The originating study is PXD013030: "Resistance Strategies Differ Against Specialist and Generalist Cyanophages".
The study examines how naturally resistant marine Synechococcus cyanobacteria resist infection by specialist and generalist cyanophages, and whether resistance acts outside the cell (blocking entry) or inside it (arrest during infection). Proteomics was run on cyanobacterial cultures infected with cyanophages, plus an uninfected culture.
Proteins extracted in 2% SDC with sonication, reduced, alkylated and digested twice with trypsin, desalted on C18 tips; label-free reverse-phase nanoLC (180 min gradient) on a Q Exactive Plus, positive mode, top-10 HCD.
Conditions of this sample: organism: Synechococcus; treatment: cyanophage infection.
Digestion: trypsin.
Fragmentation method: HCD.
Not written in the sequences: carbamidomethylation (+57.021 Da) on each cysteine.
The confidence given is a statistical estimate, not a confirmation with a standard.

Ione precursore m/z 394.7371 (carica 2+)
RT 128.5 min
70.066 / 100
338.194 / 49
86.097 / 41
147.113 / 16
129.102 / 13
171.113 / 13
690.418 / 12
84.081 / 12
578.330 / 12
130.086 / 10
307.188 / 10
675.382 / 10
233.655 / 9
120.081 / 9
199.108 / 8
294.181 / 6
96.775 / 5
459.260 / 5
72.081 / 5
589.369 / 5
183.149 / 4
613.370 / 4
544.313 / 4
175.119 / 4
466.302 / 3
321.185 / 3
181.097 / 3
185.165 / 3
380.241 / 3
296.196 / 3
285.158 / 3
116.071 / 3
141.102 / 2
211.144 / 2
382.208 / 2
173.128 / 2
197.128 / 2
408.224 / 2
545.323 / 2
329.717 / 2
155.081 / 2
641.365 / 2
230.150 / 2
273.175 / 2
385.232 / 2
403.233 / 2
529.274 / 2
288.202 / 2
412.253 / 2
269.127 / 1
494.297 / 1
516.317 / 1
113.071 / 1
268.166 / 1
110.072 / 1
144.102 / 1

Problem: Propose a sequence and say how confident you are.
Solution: LPGLNFK
Confidence: 99%
Could also be: none

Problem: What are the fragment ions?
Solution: 70.066 Imm-P, 84.081 Imm-K-NH3, 86.097 Imm-L/I, 120.081 Imm-F, 129.102 y1-H2O, 130.086 y1-NH3, 147.113 y1, 155.081 internal PG, 171.113 internal GL, 183.149 a2, 211.144 b2, 268.166 b3, 285.158 internal GLN, 294.181 y2, 338.194 y6^2, 382.208 internal PGLN, 408.224 y3, 529.274 internal PGLNF, 578.330 y5, 675.382 y6